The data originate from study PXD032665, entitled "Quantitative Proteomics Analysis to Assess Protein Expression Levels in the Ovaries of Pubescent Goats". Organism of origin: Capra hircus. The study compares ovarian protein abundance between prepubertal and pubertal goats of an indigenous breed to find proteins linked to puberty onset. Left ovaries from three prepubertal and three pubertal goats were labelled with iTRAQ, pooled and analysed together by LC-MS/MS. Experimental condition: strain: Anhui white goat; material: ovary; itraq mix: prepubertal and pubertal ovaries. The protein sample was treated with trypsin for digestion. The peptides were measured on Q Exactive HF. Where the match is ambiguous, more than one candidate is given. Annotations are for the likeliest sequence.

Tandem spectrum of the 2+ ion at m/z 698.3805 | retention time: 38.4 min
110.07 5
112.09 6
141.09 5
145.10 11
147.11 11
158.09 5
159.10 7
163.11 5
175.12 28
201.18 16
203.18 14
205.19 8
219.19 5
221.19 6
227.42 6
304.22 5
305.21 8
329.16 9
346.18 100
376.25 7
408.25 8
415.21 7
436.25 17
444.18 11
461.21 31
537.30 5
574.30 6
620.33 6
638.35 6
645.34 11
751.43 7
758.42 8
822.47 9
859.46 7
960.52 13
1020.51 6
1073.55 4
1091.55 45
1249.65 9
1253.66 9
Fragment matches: {"346.18": "y3", "461.21": "y4", "175.12": "y1", "436.25": "b1", "960.52": "y9", "444.18": "y4-NH3", "645.34": "y6", "822.47": "b5", "329.16": "y3-NH3", "758.42": "y7", "408.25": "a1", "751.43": "b4", "859.46": "y8", "112.09": "immonium R-NH3", "574.30": "y5", "620.33": "b3-H2O", "638.35": "b3", "158.09": "y1-NH3", "537.30": "b2"}
Putative peptide: (+304.21)-MTTLALN(+0.98)GNR
How sure: high
Other contenders: none in contention
Modified residues: an iTRAQ 8-plex tag on the N-terminus and deamidation on N7; Elemental formula: C51[13C]7H102N17[15N]O19S; Cleavages seen: 8 of 9